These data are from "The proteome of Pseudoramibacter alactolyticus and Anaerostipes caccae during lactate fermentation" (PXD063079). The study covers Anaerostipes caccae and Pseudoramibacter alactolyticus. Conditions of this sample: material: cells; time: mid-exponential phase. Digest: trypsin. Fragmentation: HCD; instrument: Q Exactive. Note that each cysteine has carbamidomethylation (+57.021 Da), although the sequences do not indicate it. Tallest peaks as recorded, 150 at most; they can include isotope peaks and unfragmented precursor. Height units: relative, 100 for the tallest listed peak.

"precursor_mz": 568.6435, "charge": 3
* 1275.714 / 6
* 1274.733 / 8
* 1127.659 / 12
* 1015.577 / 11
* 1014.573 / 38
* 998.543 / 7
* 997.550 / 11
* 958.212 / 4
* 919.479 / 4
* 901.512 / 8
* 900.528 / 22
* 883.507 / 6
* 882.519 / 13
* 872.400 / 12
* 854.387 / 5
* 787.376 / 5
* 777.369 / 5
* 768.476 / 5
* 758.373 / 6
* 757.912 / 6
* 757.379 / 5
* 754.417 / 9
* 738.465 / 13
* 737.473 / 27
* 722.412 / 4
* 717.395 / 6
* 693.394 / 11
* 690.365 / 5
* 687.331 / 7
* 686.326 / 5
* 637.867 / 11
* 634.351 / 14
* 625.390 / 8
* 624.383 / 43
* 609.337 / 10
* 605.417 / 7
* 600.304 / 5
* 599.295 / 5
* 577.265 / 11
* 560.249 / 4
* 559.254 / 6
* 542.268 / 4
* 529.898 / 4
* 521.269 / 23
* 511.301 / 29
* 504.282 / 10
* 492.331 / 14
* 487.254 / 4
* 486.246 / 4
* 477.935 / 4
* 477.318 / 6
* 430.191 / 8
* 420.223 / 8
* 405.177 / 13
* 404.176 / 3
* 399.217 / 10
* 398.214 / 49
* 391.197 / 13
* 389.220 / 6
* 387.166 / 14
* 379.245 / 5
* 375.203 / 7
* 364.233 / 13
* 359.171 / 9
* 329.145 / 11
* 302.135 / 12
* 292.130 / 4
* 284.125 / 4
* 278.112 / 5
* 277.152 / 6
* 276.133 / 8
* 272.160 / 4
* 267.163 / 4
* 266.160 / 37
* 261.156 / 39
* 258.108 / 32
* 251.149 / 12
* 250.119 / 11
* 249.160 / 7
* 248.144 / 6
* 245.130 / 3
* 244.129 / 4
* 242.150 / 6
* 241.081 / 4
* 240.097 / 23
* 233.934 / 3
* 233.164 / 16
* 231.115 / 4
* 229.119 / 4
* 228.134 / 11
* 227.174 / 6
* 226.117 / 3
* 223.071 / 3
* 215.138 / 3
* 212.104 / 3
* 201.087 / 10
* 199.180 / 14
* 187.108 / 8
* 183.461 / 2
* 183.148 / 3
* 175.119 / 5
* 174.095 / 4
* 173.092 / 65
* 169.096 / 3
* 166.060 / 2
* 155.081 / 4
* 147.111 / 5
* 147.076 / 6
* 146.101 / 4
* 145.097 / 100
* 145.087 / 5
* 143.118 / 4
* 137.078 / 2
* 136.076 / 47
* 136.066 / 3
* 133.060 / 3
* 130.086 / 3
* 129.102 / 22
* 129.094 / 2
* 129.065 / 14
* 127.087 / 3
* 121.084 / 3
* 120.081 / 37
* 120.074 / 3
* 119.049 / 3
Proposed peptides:
#1 TAEQFINYLLIHKN	0.99
Modified residues: none | Chemical formula: C79H122N20O22 | Bond coverage: 12 of 13 | Protein match: Uncharacterized protein (HMP0721_0506, E6MET4) | Order not fixed by the main ion series: T1-A2
Interpreted peaks:
120.081  imm F
121.084  imm F iso1
133.060  y1
136.076  imm Y
137.078  imm Y iso1
145.097  a2
146.101  a2 iso1
155.081  b2-H2O
173.092  b2
174.095  b2 iso1
199.180  internal LL-CO
201.087  internal AE
227.174  internal LL
228.134  internal IN
240.097  internal EQ-H2O
244.129  y2-NH3
250.119  internal NY-CO
251.149  internal IH
258.108  internal EQ
261.156  y2
266.160  internal HK
267.163  internal HK iso1
276.133  internal QF
278.112  internal NY
284.125  b3-H2O
302.135  b3
329.145  internal AEQ
364.233  internal LIH
375.203  internal FIN
379.245  internal IHK
387.166  internal EQF-H2O
389.220  internal QFI
391.197  internal INY
398.214  y3
399.217  y3 iso1
405.177  internal EQF
430.191  b4
477.318  internal LLIH
492.331  internal LIHK
504.282  internal INYL
511.301  y4
559.254  b5-H2O
577.265  b5
624.383  y5
625.390  y5 iso1
637.867  y10^2
737.473  y6
757.912  y12-NH3^2
883.507  y7-NH3
900.528  y7
997.550  y8-NH3
1014.573  y8
1015.577  y8 iso1
1127.659  y9
1274.733  y10